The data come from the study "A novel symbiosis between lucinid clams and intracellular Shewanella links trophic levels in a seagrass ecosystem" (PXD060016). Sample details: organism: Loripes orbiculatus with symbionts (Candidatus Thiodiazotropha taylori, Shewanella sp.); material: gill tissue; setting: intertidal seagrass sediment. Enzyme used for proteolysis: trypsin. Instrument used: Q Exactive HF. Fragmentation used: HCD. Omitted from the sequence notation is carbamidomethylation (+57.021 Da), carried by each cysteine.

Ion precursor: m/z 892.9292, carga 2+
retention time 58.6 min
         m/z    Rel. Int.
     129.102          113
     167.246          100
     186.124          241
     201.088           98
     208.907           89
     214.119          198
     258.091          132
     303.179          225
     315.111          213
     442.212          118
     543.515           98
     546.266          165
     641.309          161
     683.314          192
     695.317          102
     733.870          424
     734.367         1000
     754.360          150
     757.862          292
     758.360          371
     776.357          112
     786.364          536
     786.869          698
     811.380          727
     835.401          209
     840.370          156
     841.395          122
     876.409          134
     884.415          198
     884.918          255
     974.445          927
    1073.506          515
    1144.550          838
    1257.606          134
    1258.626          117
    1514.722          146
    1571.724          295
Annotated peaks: 303.179 = y2 | 546.266 = y4 | 683.314 = y5 | 754.360 = y6 | 811.380 = y7 | 974.445 = y8 | 1073.506 = y9 | 1144.550 = y10 | 1514.722 = y13 | 757.862 = y13 2+ | 1571.724 = y14 | 786.364 = y14 2+ | 214.119 = b2 | 641.309 = b6 | 695.317 = b7-NH3 | 186.124 = a2 | 884.415 = precursor-NH3 2+ | 258.091 = int(PC) | 315.111 = int(GPC) | 442.212 = int(PCIA) | 758.360 = y13 2+ isotope | 786.869 = y14 2+ isotope | 884.918 = precursor-NH3 2+ isotope
Leading candidate: NVGPCIAVYGAHNEQR, secure, 99%
Modified residues: only the fixed ones
Molecular formula: C75H117N25O24S
Error: +0.8 ppm
Bonds covered: 10 of 15
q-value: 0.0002
Observed mass: 1783.844 Da
Order taken from the database: N1-V2, P4-I6, N13-E14, Q15-R16